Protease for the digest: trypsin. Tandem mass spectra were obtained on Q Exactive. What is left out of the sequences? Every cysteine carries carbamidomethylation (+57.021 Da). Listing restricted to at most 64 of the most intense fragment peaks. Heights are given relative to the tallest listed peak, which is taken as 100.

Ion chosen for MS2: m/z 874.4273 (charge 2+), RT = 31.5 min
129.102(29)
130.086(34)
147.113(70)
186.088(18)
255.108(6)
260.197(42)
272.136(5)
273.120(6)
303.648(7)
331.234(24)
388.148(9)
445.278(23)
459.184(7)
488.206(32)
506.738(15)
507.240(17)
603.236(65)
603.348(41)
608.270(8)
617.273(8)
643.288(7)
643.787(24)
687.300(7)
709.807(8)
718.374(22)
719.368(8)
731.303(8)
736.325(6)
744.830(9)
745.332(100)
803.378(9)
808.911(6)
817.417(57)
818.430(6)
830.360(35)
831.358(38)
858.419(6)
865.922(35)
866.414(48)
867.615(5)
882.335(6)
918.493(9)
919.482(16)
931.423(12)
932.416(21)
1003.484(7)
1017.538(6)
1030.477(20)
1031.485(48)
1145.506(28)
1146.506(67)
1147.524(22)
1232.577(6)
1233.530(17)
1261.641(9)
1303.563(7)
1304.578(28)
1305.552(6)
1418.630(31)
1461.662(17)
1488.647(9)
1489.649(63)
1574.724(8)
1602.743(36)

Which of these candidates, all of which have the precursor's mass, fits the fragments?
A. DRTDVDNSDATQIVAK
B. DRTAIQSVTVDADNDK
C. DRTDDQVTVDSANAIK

DRTDDQVTVDSANAIK, labeled C.

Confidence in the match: 99%
Assignments:
y1	147.113
b5	603.236
y2	260.197
y6	603.348
b7 13C	831.358
b7	830.360
parent-NH3²⁺	865.922
y1-NH3	130.086
b4	488.206
y1-H2O	129.102
b10	1145.506
y3	331.234
b12-NH3²⁺	643.787
y4	445.278
y7	718.374
b9	1030.477
int AN	186.088
b9-NH3²⁺	507.240
b9-H2O²⁺	506.738
b8	931.423
b14²⁺	744.830
y9	918.493
int DSAN	388.148
b14	1488.647
b11-NH3²⁺	608.270
b6	731.303
b12-H2O²⁺	643.288
b12	1303.563
int SAN	273.120
b14-NH3²⁺	736.325
b2-NH3	255.108
y10	1017.538
b2	272.136